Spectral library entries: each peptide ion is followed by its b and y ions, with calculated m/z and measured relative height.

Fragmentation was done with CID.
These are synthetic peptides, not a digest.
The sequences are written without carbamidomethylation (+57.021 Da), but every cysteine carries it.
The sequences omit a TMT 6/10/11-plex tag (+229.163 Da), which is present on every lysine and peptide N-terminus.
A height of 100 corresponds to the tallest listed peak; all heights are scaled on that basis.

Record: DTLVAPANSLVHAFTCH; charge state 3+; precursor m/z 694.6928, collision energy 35
282.615 4 y4++
316.107 3 y2+
345.197 17 b1+
386.663 20 y6++
417.155 12 y3+
436.198 6 y7++
446.245 1 b2+
536.256 5 y9++
559.329 15 b3+
564.224 13 y4+
593.277 11 y10++
628.796 9 y11++
635.261 32 y5+
658.397 64 b4+
677.322 74 y12++
712.841 17 y13++
724.409 37 b12++
729.434 100 b5+
759.927 47 b13++
762.375 6 y14++
772.320 52 y6+
818.917 2 y15++
833.462 40 b14++
869.441 25 y16++
871.388 30 y7+
883.986 16 b15++
897.524 3 b7+
964.001 82 b16++
984.472 5 y8+
1011.567 3 b8+
1071.504 3 y9+
1098.599 8 b9+
1185.547 10 y10+
1211.683 2 b10+
1256.584 2 y11+
1310.752 15 b11+

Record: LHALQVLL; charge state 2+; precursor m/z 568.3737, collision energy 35
245.186 4 y2+
343.254 10 b1+
344.254 3 y3+
396.750 23 b5++
397.250 17 y7++
446.284 80 b6++
472.313 5 y4+
480.313 5 b2+
502.826 100 b7++
551.350 26 b3+
664.434 6 b4+
792.493 5 b5+
793.493 4 y7+
891.561 7 b6+

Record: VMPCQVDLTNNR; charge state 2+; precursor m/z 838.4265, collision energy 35
289.162 3 y2+
329.239 33 b1+
403.205 2 y3+
416.220 1 y7++
460.279 44 b2+
504.252 4 y4+
557.332 2 b3+
560.264 1 y9++
608.791 2 y10++
617.337 100 y5+
674.311 9 y11++
717.363 5 b4+
732.363 10 y6+
845.421 8 b5+
944.490 12 b6+
959.490 4 y8+
1059.516 85 b7+
1119.521 5 y9+
1172.600 11 b8+
1216.574 85 y10+
1273.648 4 b9+
1347.614 35 y11+
1387.691 3 b10+
1501.734 9 b11+

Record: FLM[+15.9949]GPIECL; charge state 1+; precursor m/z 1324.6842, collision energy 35
377.239 9 b1+
421.175 5 y3+
490.323 96 b2+
631.312 53 y5+
637.358 95 b3+
688.333 33 y6+
694.380 62 b4+
835.369 38 y7+
904.516 82 b6+
948.453 41 y8+
1033.559 100 b7+
1193.590 47 b8+

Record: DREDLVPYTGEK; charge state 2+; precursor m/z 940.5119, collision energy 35
345.197 3 b1+
376.276 14 y1+
501.298 5 b2+
505.318 3 y2+
562.340 11 y3+
630.341 4 b3+
663.387 10 y4+
745.368 62 b4+
752.878 2 b11++
768.417 69 y11++
826.451 5 y5+
858.452 24 b5+
923.504 100 y6+
957.520 36 b6+
1022.572 11 y7+
1054.573 1 b7+
1135.656 56 y8+
1217.636 4 b8+
1250.683 6 y9+
1318.684 3 b9+
1375.706 2 b10+
1379.726 5 y10+
1504.748 11 b11+
1535.827 3 y11+